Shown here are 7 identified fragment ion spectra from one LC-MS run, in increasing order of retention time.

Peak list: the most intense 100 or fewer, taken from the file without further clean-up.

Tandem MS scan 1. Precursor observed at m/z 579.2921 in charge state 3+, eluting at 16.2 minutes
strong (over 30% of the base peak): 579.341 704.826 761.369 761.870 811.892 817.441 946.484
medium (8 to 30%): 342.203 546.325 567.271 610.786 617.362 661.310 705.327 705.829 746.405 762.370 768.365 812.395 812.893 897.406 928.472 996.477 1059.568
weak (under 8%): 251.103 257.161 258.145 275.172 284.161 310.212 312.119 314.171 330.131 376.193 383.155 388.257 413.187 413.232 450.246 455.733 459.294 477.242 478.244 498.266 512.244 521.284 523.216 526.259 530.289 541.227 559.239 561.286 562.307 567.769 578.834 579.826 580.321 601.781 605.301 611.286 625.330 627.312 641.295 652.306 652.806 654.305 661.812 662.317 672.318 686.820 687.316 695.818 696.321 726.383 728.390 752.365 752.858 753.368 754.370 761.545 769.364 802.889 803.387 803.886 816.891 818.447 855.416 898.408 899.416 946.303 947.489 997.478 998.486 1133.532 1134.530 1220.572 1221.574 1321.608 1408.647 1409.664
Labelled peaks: 310.212: b3-H2O, 376.193: y3, 477.242: y4, 478.244: y4 isotope, 567.271: y9^2, 567.769: y9^2 isotope, 601.781: y10-H2O^2, 605.301: y5, 610.786: y10^2, 611.286: y10^2 isotope, 652.306: y11-H2O^2, 652.806: y11-H2O^2 isotope, 661.310: y11^2, 661.812: y11^2 isotope, 662.317: y11^2 2nd isotope, 695.818: y12-H2O^2, 696.321: y12-H2O^2 isotope, 704.826: y12^2, 705.327: y12^2 isotope, 705.829: y12^2 2nd isotope, 752.365: y13-H2O^2, 752.858: y13-NH3^2, 761.369: y13^2, 761.870: y13^2 isotope, 762.370: y13^2 2nd isotope, 768.365: y6, 769.364: y6 isotope, 802.889: y14-H2O^2, 803.387: y14-H2O^2 isotope, 803.886: y14-H2O^2 2nd isotope, 811.892: y14^2, 812.395: y14^2 isotope, 812.893: y14^2 2nd isotope, 897.406: y7, 898.408: y7 isotope, 899.416: y7 2nd isotope, 996.477: y8, 997.478: y8 isotope, 998.486: y8 2nd isotope, 1133.532: y9, 1134.530: y9 isotope, 1220.572: y10, 1221.574: y10 isotope, 1321.608: y11, 1408.647: y12
Candidate sequences:
#1 ITISTSHVEYQTSNR (confidence 99%)
Mods: none | Order not shown by the fragments: S13-R15

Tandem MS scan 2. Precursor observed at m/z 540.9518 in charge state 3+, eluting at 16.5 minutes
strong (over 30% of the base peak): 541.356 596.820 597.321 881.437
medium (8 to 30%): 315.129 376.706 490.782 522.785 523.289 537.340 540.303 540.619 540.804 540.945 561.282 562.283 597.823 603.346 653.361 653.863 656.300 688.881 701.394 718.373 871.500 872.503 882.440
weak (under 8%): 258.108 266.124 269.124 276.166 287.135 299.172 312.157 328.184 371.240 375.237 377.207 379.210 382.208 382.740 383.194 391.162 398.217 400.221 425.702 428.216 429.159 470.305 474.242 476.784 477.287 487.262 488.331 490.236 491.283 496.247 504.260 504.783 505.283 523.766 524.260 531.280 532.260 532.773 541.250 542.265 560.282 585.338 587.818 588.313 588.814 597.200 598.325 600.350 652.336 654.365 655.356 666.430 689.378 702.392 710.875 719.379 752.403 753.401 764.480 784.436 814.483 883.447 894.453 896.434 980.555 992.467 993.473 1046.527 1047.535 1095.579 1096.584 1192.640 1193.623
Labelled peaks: 258.108: internal-GEA, 287.135: a4, 315.129: b4, 382.740: y7^2, 400.221: a5, 428.216: b5, 429.159: internal-PDTD, 490.782: y9^2, 491.283: y9^2 isotope, 537.340: y5, 540.619: prec^3, 587.818: y11-H2O^2, 596.820: y11^2, 597.321: y11^2 isotope, 597.823: y11^2 2nd isotope, 598.325: y11^2 3rd isotope, 653.361: y12^2, 653.863: y12^2 isotope, 654.365: y12^2 2nd isotope, 656.300: internal-PDTDAR, 688.881: y13^2, 689.378: y13^2 isotope, 764.480: y7, 980.555: y9, 1095.579: y10, 1096.584: y10 isotope, 1192.640: y11
Candidate sequences:
#1 GGEALPDTDARPPPVK isolated at M+1 (confidence 99%)
Mods: none | Source protein: Tetratricopeptide repeat protein (MXAN_1423, Q1DCE3) | Protein's organism: Myxococcus xanthus | Order not shown by the fragments: G1-E3, T8-D9, A10-R11, P12-K16

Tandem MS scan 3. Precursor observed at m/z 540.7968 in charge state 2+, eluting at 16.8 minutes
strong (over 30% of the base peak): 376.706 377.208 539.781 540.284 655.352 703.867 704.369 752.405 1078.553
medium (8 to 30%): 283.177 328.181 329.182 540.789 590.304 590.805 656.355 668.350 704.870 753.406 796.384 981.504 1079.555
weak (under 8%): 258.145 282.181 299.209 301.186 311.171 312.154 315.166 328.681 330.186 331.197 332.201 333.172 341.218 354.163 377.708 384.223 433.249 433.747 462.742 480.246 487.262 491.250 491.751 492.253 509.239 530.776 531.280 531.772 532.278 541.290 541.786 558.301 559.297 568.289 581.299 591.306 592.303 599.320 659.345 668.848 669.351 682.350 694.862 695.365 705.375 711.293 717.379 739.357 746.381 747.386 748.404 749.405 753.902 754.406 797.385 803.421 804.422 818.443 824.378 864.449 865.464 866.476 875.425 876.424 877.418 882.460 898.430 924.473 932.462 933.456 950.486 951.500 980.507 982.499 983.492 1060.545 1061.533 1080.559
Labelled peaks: 376.706: y8^2, 377.208: y8^2 isotope, 377.708: y8^2 2nd isotope, 433.249: y9^2, 433.747: y9^2 isotope, 487.262: y5, 558.301: y6, 655.352: y7, 656.355: y7 isotope, 752.405: y8, 753.406: y8 isotope, 754.406: y8 2nd isotope
Candidate sequences:
#1 VDLPPAGASPR isolated at M+1 (confidence 99%)
Mods: none | Source protein: Long-chain-fatty-acid CoA ligase (MXAN_1528, Q1DC43) | Protein's organism: Myxococcus xanthus | Order not shown by the fragments: V1-D2, G7-R11

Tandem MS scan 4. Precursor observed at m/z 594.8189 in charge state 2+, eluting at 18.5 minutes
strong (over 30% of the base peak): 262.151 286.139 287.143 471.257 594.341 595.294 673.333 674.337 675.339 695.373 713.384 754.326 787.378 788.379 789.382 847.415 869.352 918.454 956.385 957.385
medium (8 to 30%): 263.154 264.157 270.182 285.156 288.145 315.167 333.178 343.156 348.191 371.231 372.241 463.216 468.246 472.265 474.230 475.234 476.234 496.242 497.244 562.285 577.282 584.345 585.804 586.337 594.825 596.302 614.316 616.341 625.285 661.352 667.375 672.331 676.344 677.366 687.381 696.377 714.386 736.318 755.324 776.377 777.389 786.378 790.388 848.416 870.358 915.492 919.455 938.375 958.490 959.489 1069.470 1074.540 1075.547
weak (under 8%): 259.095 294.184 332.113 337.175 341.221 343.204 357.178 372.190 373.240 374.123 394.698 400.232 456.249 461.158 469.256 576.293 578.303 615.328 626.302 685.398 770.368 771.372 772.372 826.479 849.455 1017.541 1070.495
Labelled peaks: 270.182: b3, 341.221: b4, 348.191: y3, 463.216: y4, 562.285: y5, 585.804: prec-NH3^2, 661.352: y6, 776.377: y7, 847.415: y8, 848.416: y8 isotope, 918.454: y9, 919.455: y9 isotope, 1074.540: y11, 1075.547: y11 isotope
Candidate sequences:
#1 LGVAADVVDSNK isolated at M+1 (confidence 99%)
Mods: none | Source protein: Uncharacterized protein (MXAN_6932, Q1CX27) | Protein's organism: Myxococcus xanthus | Order not shown by the fragments: G2-V3, S10-K12

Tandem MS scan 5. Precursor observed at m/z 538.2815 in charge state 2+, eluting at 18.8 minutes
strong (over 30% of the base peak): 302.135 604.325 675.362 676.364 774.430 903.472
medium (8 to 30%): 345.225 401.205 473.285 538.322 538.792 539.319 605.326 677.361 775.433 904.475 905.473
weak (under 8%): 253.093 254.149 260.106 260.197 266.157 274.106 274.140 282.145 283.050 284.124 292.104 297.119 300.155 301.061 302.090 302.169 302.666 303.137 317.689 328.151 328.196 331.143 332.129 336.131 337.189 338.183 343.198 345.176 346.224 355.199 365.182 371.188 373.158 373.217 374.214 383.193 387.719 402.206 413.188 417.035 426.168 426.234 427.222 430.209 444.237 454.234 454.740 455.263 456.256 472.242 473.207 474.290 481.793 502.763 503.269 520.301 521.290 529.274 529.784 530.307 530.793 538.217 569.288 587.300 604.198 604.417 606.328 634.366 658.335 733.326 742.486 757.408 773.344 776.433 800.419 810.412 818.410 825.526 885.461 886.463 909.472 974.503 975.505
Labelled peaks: 260.106: internal-MQ, 274.140: a3, 282.145: internal-AEV-H2O, 284.124: b3-H2O, 300.155: internal-AEV, 302.135: b3, 302.666: y5^2, 303.137: b3 isotope, 328.196: y3-NH3, 331.143: internal-AMQ, 338.183: y6^2, 345.225: y3, 383.193: b4-H2O, 387.719: y7^2, 401.205: b4, 402.206: b4 isotope, 454.234: b5-H2O, 456.256: y4-NH3, 472.242: b5, 473.285: y4, 474.290: y4 isotope, 529.274: prec-H2O^2, 587.300: y5-NH3, 604.325: y5, 605.326: y5 isotope, 606.328: y5 2nd isotope, 658.335: y6-NH3, 675.362: y6, 676.364: y6 isotope, 677.361: y6 2nd isotope, 757.408: y7-NH3, 774.430: y7, 775.433: y7 isotope, 776.433: y7 2nd isotope, 885.461: y8-H2O, 886.463: y8-H2O isotope, 903.472: y8, 904.475: y8 isotope, 905.473: y8 2nd isotope, 974.503: y9, 975.505: y9 isotope
Candidate sequences:
#1 TAEVAMQLGR (confidence 99%)
Mods: none | Source protein: Phosphoglucosamine mutase (glmM, Q1D498) | Protein's organism: Myxococcus xanthus | Order not shown by the fragments: L8-R10

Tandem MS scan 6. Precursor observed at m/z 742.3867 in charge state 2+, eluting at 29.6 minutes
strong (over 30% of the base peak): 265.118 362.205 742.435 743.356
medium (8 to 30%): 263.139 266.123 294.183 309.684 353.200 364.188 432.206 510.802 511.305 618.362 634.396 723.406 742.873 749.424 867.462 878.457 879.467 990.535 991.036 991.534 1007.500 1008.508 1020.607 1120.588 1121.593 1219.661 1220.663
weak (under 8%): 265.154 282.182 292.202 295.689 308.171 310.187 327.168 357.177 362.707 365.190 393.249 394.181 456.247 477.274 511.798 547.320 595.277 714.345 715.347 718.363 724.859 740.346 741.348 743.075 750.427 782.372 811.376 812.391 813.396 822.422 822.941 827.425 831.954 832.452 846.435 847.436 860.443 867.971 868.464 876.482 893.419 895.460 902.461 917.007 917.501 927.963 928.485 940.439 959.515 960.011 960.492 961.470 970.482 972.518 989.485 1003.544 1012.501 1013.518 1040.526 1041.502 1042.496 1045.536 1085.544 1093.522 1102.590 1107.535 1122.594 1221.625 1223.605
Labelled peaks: 265.118: b2, 266.123: b2 isotope, 294.183: y2, 357.177: internal-N[+0.9840]GAL, 364.188: b3, 365.190: b3 isotope, 393.249: y3, 477.274: b4, 634.396: y6, 749.424: y7, 750.427: y7 isotope, 860.443: y8-H2O, 878.457: y8, 879.467: y8 isotope, 989.485: y9-H2O, 1007.500: y9, 1008.508: y9 isotope, 1102.590: y10-H2O, 1120.588: y10, 1121.593: y10 isotope, 1122.594: y10 2nd isotope, 1219.661: y11, 1220.663: y11 isotope
Candidate sequences:
#1 TYVLEEN[+0.9840]GALVFK (confidence 99%)
Mods: deamidation on N7 | Source protein: N-acetyltransferase domain-containing protein (MXAN_1267, Q1DCU9) | Protein's organism: Myxococcus xanthus | Order not shown by the fragments: T1-Y2, G8-L10, F12-K13

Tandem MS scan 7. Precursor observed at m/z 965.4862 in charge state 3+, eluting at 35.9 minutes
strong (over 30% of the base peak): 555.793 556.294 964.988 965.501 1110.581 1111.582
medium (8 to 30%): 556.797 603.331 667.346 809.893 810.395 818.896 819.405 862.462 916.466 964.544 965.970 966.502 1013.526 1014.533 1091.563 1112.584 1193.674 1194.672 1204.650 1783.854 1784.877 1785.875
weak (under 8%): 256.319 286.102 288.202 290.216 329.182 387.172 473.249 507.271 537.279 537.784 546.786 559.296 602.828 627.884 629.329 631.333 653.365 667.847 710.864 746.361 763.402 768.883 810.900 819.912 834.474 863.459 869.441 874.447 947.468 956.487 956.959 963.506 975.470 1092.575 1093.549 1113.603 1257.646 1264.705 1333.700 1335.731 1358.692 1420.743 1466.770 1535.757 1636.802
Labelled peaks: 288.202: y2, 329.182: internal-VTQ, 473.249: b9-H2O^2, 507.271: y9^2, 537.279: b10-H2O^2, 537.784: b10-H2O^2 isotope, 546.786: y10-H2O^2, 555.793: y10^2, 556.294: y10^2 isotope, 556.797: y10^2 2nd isotope, 559.296: b5, 602.828: b11^2, 603.331: b11^2 isotope, 629.329: y11^2, 631.333: y5, 667.346: b12^2, 667.847: b12^2 isotope, 710.864: b13^2, 746.361: y6, 763.402: b7, 809.893: b15-H2O^2, 810.395: b15-NH3^2, 810.900: b15-NH3^2 isotope, 818.896: b15^2, 819.405: b15^2 isotope, 819.912: b15^2 2nd isotope, 862.462: b8, 863.459: b8 isotope, 916.466: y8, 956.959: y17-H2O^2, 963.506: b9, 1013.526: y9, 1014.533: y9 isotope, 1091.563: b10, 1092.575: b10 isotope, 1093.549: y10-NH3, 1110.581: y10, 1111.582: y10 isotope, 1112.584: y10 2nd isotope, 1204.650: b11, 1257.646: y11, 1333.700: b12, 1358.692: y12, 1420.743: b13, 1535.757: b14, 1636.802: b15, 1783.854: b16
Candidate sequences:
#1 RPYAAGFVTQLESDTFPPGLDEDVIR isolated at M+1 (confidence 99%)
Mods: none | Source protein: FeS assembly protein SufB (sufB, Q1DD60) | Protein's organism: Myxococcus xanthus | Order not shown by the fragments: R1-A5, G6-F7, G19-L20, E22-V24, I25-R26

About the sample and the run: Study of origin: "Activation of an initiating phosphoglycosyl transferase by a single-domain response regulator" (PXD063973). Derived from Myxococcus xanthus DK 1622. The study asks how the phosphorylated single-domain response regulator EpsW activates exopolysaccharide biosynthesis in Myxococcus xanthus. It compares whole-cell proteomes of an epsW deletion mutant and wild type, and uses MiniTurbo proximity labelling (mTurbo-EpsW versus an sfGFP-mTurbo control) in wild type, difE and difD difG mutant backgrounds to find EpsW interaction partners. The protease here was trypsin. Acquisition: HCD on Orbitrap Exploris 480.